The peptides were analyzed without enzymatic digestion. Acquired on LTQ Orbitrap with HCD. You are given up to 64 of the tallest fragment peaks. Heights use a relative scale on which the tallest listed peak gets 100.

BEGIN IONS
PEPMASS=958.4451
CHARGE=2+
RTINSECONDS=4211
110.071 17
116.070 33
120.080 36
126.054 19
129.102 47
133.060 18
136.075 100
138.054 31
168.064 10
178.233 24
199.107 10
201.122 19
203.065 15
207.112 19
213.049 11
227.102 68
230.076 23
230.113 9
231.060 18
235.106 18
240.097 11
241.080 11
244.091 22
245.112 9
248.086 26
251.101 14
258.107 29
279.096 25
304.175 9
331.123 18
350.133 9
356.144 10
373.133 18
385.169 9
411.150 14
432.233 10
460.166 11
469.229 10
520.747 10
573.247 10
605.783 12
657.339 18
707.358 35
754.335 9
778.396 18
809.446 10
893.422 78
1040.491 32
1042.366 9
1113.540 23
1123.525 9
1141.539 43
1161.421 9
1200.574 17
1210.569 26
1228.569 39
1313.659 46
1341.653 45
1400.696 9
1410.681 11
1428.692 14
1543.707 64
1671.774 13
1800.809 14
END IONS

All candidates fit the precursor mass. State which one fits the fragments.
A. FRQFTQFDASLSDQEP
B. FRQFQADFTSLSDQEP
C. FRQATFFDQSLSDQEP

B, that is, FRQFQADFTSLSDQEP.

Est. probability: 99%
Annotated peaks: y1 (116.070), imm(F) (120.080), SL internal (201.122), SD internal (203.065), y2-H2O (227.102), QE-CO internal (230.113), QE-H2O internal (240.097), DQ internal (244.091), y2 (245.112), QE internal (258.107), b2 (304.175), SDQ internal (331.123), y3-NH3 (356.144), DQE internal (373.133), b3 (432.233), SDQE internal (460.166), b8^2 (520.747), b10-H2O^2 (605.783), b5 (707.358), b6 (778.396), b7 (893.422), b8 (1040.491), a9 (1113.540), b9-H2O (1123.525), b9 (1141.539), a10 (1200.574), b10-H2O (1210.569), b10 (1228.569), a11 (1313.659), b11 (1341.653), a12 (1400.696), b12-H2O (1410.681), b12 (1428.692), b13 (1543.707), b14 (1671.774), b15 (1800.809)